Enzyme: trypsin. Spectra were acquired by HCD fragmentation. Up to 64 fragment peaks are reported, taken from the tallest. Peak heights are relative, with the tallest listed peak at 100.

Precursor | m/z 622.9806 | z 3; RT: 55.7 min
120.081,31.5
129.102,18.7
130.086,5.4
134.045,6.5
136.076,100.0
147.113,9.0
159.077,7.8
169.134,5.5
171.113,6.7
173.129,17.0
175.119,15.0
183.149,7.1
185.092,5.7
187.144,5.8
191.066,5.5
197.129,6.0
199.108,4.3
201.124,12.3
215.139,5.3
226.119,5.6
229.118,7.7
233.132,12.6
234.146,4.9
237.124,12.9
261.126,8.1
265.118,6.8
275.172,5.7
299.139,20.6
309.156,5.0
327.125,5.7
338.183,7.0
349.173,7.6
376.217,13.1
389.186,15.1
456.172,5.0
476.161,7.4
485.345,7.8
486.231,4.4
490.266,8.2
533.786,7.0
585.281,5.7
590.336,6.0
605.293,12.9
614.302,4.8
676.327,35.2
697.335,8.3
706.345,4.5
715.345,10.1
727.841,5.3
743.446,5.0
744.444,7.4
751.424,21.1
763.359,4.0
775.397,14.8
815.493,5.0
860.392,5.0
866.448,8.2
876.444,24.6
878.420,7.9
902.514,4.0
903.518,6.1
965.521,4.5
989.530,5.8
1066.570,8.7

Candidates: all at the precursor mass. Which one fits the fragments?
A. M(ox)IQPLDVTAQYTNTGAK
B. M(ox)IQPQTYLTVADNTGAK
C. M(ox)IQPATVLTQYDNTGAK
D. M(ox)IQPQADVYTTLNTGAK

Answer: B, M(ox)IQPQTYLTVADNTGAK. The b and y ions that match come to 7 for A, 14 for B, 8 for C and 8 for D.

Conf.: 0.99
Identified fragments: imm Y (136.076), y7 (676.327), y9 (876.444), y1-18 (129.102), b3 (389.186), y8 (775.397), y4 (376.217), y5-17^2 (237.124), y6 (605.293), a2 (233.132), y2-17 (201.124), b6 (715.345), y1 (147.113), b6-18 (697.335), y5 (490.266), b2 (261.126), b7 (878.420), int TG (159.077), int TY (265.118), int VA (171.113), b2-64 (197.129), int LT-28 (187.144), y10 (989.530), y3 (275.172), int QP (226.119), y1-17 (130.086), int LT (215.139), b7-18 (860.392), b5 (614.302)